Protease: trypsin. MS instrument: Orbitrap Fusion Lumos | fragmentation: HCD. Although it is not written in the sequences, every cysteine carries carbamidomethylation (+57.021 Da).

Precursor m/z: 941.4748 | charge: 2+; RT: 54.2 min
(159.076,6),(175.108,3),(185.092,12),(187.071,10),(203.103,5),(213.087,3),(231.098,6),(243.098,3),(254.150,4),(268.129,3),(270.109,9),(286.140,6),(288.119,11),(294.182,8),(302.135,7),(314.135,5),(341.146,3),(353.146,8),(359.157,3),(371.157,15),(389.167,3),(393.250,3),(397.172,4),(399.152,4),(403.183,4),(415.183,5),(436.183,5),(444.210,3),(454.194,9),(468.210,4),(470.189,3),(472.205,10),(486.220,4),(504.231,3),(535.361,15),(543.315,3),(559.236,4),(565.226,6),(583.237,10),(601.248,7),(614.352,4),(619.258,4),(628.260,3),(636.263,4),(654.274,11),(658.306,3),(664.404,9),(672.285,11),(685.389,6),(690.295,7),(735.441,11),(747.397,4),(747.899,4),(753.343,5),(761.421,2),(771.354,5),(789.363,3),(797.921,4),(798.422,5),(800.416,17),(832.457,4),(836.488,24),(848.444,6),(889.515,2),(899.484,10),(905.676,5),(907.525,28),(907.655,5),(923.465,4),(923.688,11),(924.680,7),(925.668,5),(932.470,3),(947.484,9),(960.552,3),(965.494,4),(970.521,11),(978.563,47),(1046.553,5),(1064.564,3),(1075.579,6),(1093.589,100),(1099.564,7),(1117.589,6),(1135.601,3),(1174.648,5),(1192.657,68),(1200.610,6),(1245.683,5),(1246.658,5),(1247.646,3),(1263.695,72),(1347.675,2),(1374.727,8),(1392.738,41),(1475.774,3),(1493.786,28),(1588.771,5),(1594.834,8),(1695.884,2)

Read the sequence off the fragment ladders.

A precursor at m/z 941.4748 with charge 2+ means a neutral mass of 1880.935 Da.

Reading from the C-terminal end, the y series starts at water plus a proton (19.018):
y2 294.182: +275.164 = a gap (could be F + K, in either order)
y3 393.250: +99.068 = V
y4 535.361: +142.111 = K(+14.02)
y5 664.404: +129.043 = E
y6 735.441: +71.037 = A
y7 836.488: +101.047 = T
y8 907.525: +71.037 = A
y9 978.563: +71.038 = A
y10 1093.589: +115.026 = D
y11 1192.657: +99.068 = V
y12 1263.695: +71.038 = A
y13 1392.738: +129.043 = E
y14 1493.786: +101.048 = T
y15 1594.834: +101.048 = T
y16 1695.884: +101.050 = T
Gap between the last y ion and the whole peptide (MH+): 186.06 = a gap (could be A + D, or E + G, in either order)

The b-ion series, read from the N-terminus, with a start of 1.007 (one proton):
b(n) 187.071: +186.064 = a gap (could be W, or A + D, or E + G, in either order)
b(n) 288.119: +101.048 = T
b(n) 389.167: +101.048 = T
b(n) 619.258: +230.091 = a gap (could be E + T, or M + V, in either order)
b(n) 690.295: +71.037 = A
b(n) 789.363: +99.068 = V
b(n) 1588.771: +799.408 = a stretch of undetermined residues
From the final b ion to the whole peptide (MH+ minus water): 275.16 = a gap (could be F + K, in either order)

Together the steps give (186.064 Da)TTTEAVDAATAEK(me)V(275.164 Da), with each open stretch written as its mass.

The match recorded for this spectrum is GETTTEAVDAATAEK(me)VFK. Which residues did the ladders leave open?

186.064 = GE (calculated 186.064)
275.164 = FK (calculated 275.163)
The peptide's calculated mass is 1880.937 Da.

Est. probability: 90%
Identified fragments: 159.076 [a2+], 175.108 [internal-TT-CO], 185.092 [internal-TT-H2O], 187.071 [b2+], 203.103 [internal-TT], 213.087 [internal-ET-H2O], 231.098 [internal-ET], 270.109 [b3-H2O+], 286.140 [internal-AVD], 288.119 [b3+], 294.182 [y2+], 302.135 [internal-TEA], 359.157 [internal-DAAT], 371.157 [b4-H2O+], 389.167 [b4+], 393.250 [y3+], 403.183 [internal-TTEA], 415.183 [internal-EAVD], 472.205 [b5-H2O+], 535.361 [y4+], 601.248 [b6-H2O+], 619.258 [b6+], 664.404 [y5+], 672.285 [b7-H2O+], 690.295 [b7+], 735.441 [y6+], 747.397 [y14++], 747.899 [y14++ 13C], 771.354 [b8-H2O+], 789.363 [b8+], 797.921 [y15++], 798.422 [y15++ 13C], 836.488 [y7+], 848.444 [y16++], 889.515 [y8-H2O+], 907.525 [y8+], 932.470 [p-H2O++], 960.552 [y9-H2O+], 978.563 [y9+], 1075.579 [y10-H2O+], 1093.589 [y10+], 1174.648 [y11-H2O+], 1192.657 [y11+], 1245.683 [y12-H2O+], 1246.658 [y12-NH3+], 1263.695 [y12+], 1374.727 [y13-H2O+], 1392.738 [y13+], 1475.774 [y14-H2O+], 1493.786 [y14+], 1588.771 [b16+], 1594.834 [y15+], 1695.884 [y16+]